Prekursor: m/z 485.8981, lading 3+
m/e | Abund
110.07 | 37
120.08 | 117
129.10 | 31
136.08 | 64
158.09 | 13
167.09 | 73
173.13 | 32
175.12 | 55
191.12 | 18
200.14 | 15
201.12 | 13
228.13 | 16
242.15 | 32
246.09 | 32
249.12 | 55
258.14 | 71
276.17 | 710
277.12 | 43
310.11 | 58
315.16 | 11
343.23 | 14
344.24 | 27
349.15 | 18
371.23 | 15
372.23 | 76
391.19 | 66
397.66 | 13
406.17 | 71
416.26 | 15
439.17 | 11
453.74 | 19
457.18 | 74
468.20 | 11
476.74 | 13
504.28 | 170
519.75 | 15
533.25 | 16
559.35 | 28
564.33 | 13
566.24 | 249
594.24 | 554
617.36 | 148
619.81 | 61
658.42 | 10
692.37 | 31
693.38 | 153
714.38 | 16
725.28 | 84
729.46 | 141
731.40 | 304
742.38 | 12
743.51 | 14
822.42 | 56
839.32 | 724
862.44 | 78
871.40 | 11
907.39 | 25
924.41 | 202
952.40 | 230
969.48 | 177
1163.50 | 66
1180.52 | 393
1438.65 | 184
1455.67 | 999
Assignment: (+57.02)-HDFHMNILDTR (likely); H(+57.02)DFHMNILDTR (long shot)
Localization is not certain.
Ion assignments (first sequence): 175.12 (y1), 276.17 (y2), 391.19 (y3), 504.28 (y4), 617.36 (y5), 731.40 (y6), 862.44 (y7), 310.11 (b2), 457.18 (b3), 594.24 (b4), 725.28 (b5), 839.32 (b6), 952.40 (b7), 533.25 (b8++), 1180.52 (b9), 158.09 (y1-NH3), 714.38 (y6-NH3), 439.17 (b3-H2O), 1163.50 (b9-NH3), 167.09 (a1), 566.24 (a4), 924.41 (a7), 1455.67 (parent), 200.14 (internal NI-CO), 228.13 (internal NI), 246.09 (internal MN), 110.07 (imm. H), 120.08 (imm. F)

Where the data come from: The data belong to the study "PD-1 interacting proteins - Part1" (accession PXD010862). The sample was prepared from Mus musculus. Conditions of this sample: material: CD4+ effector T cells; extract: Strep-Tactin affinity purification of PD-1 complexes. Peptides were produced with trypsin as the protease. Analysis was carried out on Orbitrap Fusion Lumos. Peaks come from MaxQuant's processed lists, in which most multiply charged fragments are given as 1+.